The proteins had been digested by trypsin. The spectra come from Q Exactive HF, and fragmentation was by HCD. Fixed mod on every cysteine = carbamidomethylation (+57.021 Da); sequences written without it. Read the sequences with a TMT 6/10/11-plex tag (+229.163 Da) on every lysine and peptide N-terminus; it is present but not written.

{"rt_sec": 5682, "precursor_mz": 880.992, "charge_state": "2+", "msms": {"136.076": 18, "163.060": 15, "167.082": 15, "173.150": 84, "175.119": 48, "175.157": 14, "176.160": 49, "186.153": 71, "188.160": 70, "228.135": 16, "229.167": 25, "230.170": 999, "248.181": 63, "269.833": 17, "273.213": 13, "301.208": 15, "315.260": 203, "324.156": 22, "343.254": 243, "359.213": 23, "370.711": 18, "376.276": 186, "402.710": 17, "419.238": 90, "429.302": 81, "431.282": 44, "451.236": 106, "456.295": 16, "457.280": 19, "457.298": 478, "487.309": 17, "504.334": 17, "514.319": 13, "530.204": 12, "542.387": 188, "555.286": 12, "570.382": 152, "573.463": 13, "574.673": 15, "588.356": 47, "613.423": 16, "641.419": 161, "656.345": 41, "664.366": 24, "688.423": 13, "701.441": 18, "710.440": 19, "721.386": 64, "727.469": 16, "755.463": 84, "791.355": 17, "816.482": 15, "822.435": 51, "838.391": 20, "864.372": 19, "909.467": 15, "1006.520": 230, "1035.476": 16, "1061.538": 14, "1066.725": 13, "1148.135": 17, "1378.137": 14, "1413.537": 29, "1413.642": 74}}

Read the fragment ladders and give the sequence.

Precursor at m/z 880.992 and 2+, hence neutral mass 1759.969 Da.

y ladder from the C-terminus, baseline water + proton = 19.018:
y1 376.276: +357.258 = K(+229.16)
y2 504.334: +128.058 = Q
y3 664.366: +160.032 = C(+57.02)
y4 721.386: +57.020 = G
y5 822.435: +101.049 = T
y6 909.467: +87.032 = S
y7 1006.520: +97.053 = P
From the end of the y ladder to the whole peptide (MH+): 754.46 = an unresolved gap

b ladder, starting at 1.007 for a proton, read from the N-terminus:
b1 343.254: +342.247 = L/I with the terminal +229.16
b2 457.298: +114.044 = N
b3 570.382: +113.084 = L/I
b4 641.419: +71.037 = A
b5 755.463: +114.044 = N

The matched peptide reads LNIANPSTGCQK and has a calculated mass of 1759.966 Da. Note that the steps do not separate L from I.

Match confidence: 99%
Ion assignments:
- 228.135: internal-NI
- 230.170: whole tag
- 315.260: a1
- 343.254: b1
- 376.276: y1
- 429.302: a2
- 457.298: b2
- 487.309: y2-NH3
- 504.334: y2
- 542.387: a3
- 570.382: b3
- 613.423: a4
- 641.419: b4
- 664.366: y3
- 721.386: y4
- 727.469: a5
- 755.463: b5
- 822.435: y5
- 909.467: y6
- 1006.520: y7